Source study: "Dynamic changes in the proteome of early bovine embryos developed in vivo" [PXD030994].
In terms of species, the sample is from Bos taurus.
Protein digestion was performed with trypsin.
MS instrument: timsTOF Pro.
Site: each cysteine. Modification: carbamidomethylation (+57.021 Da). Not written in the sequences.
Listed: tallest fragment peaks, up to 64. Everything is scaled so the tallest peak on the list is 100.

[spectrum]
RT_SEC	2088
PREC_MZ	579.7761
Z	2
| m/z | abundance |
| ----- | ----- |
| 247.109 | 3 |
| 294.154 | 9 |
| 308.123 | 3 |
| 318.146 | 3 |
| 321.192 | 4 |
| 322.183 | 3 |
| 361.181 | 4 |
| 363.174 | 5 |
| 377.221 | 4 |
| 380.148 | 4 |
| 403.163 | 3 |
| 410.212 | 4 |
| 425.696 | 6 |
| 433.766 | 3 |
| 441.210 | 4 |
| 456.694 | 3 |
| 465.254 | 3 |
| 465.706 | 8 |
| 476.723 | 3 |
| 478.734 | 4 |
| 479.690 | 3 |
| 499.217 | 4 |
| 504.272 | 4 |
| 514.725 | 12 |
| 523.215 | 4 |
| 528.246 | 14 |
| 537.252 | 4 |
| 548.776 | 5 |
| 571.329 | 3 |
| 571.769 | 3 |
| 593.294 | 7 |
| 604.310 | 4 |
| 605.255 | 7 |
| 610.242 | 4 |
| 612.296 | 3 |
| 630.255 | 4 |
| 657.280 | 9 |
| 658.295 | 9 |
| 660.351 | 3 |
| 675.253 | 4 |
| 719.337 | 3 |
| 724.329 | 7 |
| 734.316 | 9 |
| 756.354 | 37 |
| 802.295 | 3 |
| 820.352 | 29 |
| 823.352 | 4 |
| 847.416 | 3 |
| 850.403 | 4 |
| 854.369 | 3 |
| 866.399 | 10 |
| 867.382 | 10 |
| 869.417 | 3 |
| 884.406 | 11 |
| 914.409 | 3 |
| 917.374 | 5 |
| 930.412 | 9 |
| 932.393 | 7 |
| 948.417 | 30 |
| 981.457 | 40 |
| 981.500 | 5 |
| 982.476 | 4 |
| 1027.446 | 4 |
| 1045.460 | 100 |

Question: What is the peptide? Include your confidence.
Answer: LPQYESFM[+15.9949]K (confident)

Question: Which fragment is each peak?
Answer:
y8 1045.460
y8-CH4SO 981.457
y6-CH4SO 756.354
y7 948.417
y6 820.352
y4 528.246
y8-NH3^2 514.725
y7-CH4SO 884.406
y5 657.280
y2 294.154
y7-H2O 930.412
y7-H2O^2 465.706
y5-CH4SO 593.294
internal PQYES 605.255
b3-H2O 321.192
y3 441.210
y8-H2O 1027.446

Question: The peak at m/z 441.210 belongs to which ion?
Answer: The signal at m/z 441.210 is annotated y3: the last 3 residues (FMK), charge 1+.

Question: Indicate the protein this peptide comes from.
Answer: Tissue alpha-L-fucosidase (FUCA1, Q2KIM0), residues 89 to 97.

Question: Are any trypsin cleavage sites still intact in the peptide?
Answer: Missed sites: 0.

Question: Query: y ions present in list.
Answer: y2, y3, y4, y5, y6, y7 and y8.